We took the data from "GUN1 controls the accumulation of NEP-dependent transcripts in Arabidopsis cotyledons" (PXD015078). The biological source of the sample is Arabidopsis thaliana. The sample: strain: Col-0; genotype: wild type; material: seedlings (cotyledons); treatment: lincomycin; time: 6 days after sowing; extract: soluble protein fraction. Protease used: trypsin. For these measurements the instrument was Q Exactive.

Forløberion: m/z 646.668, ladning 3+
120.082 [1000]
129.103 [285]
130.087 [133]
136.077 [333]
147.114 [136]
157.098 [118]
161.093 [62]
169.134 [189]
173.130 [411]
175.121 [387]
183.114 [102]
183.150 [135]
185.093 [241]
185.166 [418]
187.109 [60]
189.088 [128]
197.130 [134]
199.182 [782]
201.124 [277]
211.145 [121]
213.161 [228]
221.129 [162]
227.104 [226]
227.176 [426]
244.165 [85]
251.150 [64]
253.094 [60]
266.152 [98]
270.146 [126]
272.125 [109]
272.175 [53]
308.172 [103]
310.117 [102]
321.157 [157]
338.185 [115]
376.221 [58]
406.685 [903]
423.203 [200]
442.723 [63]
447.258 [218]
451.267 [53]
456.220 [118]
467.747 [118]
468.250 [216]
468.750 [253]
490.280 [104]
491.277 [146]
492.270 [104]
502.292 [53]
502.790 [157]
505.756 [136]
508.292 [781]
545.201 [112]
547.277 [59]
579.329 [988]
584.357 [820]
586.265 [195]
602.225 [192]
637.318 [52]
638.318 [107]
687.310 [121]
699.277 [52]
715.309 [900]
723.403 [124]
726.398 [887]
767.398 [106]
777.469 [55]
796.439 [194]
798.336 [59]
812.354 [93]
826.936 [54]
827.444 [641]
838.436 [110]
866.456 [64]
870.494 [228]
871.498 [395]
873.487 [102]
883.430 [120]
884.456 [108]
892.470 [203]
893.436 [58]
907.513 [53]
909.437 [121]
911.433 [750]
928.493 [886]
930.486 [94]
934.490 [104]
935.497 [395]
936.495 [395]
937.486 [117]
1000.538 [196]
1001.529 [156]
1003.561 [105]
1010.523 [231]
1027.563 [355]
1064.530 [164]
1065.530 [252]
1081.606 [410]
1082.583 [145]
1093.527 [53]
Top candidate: IGHDYEPVVTTFAGLYR, probability 0.99
Modified residues: none
Formula: C90H132N22O26
Calculated mass: 1936.9683 Da
Cleavages seen: 14 of 16
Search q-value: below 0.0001
Observed mass: 1936.982 Da
Matched peaks:
175.121: y1 +R
338.185: y2 +Y
451.267: y3 +L
508.292: y4 +G
579.329: y5 +A
726.398: y6 +F
827.444: y7 +T
928.493: y8 +T
1027.563: y9 +V
308.172: b3 +IGH
423.203: b4 +D
586.265: b5 +Y
715.309: b6 +E
812.354: b7 +P
406.685: b7++
911.433: b8 +V
456.220: b8++
505.756: b9++ +V
321.157: y2-NH3
490.280: y4-H2O
1093.527: b10-H2O
547.277: b10-H2O++
687.310: a6
169.134: int(PV-CO)
173.130: int(VT-CO)
183.114: int(VT-H2O)
197.130: int(PV)
201.124: int(VT)
227.104: int(EP)
253.094: int(HD)
310.117: int(GHD)
545.201: int(HDYE)
120.082: imm. F
136.077: imm. Y